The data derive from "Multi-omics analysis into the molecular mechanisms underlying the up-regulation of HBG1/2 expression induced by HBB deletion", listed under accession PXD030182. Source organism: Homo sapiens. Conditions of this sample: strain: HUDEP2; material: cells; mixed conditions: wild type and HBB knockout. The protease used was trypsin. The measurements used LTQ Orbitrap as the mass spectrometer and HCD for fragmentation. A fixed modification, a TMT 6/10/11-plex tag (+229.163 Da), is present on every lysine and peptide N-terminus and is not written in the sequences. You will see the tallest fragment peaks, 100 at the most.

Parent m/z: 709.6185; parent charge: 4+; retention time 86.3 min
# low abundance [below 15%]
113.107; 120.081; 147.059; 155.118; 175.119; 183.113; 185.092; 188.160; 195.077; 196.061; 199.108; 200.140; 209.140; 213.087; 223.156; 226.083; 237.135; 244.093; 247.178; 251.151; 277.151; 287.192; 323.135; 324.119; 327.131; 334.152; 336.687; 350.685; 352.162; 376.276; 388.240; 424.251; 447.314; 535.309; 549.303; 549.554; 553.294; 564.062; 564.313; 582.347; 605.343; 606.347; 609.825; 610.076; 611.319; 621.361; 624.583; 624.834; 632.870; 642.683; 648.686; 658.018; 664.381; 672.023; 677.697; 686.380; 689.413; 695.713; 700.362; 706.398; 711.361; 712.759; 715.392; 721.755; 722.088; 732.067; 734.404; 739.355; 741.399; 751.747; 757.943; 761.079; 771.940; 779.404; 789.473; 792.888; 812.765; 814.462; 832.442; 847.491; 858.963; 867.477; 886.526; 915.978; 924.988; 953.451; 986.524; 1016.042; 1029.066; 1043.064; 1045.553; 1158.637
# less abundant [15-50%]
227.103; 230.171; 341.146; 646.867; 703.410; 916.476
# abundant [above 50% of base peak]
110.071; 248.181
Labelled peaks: none
First choice: unknown
Measured neutral mass: 2834.445 Da